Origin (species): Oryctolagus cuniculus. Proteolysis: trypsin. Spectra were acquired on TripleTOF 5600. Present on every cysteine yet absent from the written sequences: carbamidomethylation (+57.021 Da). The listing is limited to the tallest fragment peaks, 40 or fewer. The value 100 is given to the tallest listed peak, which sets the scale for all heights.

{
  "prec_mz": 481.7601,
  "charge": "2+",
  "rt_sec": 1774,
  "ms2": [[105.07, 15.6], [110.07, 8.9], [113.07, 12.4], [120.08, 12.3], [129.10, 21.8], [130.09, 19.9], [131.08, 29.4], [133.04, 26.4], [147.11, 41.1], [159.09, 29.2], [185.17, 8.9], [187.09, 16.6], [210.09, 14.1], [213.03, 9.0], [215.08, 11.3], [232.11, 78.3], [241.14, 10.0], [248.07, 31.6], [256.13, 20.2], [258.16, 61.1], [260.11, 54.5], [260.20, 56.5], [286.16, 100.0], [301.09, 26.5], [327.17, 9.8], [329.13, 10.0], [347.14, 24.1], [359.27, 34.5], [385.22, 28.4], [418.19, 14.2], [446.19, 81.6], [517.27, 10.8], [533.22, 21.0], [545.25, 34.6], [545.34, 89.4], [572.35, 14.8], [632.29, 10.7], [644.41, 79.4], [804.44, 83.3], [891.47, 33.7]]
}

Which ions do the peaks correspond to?
147.11: y1, 260.20: y2, 359.27: y3, 545.34: y4, 644.41: y5, 804.44: y6, 891.47: y7, 130.09: y1-NH3, 301.09: b3-H2O, 131.08: a2, 385.22: internal-VWV, 446.19: internal-CVW, 533.22: internal-SCVW, 545.25: internal-CVWV, 133.04: C(cam) immonium

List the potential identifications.
ASCVWVIK (confident)

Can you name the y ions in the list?
y1, y2, y3, y4, y5, y6 and y7.